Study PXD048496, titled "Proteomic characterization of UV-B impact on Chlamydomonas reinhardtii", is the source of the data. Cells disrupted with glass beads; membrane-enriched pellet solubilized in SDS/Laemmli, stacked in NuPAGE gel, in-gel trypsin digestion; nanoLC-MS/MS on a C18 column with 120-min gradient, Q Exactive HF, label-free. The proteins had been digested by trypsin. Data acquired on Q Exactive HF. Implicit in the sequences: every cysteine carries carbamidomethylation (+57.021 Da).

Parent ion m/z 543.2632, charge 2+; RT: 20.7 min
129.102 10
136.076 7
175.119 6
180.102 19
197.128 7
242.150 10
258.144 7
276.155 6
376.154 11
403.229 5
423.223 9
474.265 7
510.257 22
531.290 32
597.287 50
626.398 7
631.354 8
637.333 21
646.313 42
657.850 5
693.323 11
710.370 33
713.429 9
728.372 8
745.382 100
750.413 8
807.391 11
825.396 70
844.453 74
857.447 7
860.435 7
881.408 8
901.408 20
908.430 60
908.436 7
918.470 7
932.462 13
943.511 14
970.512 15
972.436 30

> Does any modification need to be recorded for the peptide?
Yes, the following: oxidation on M2.

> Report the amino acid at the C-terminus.
Lysine, symbol K.

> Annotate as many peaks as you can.
276.155: y2 | 423.223: y3 | 510.257: y4 | 597.287: y5 | 710.370: y6 | 825.396: y7 | 972.436: y8 | 376.154: b3 | 129.102: y1-18 | 258.144: y2-18 | 807.391: y7-18 | 908.436: y8-64 | 197.128: b2-64

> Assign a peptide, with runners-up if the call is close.
  IM[+15.9949]DISSFEK (confidence 99%)
Likely interfering peptide: AAVVVDLNER, 2+, precursor 543.30. Ions: 175.119: y1 | 242.150: b3 | 531.290: y4 | 646.313: y5 | 745.382: y6 | 844.453: y7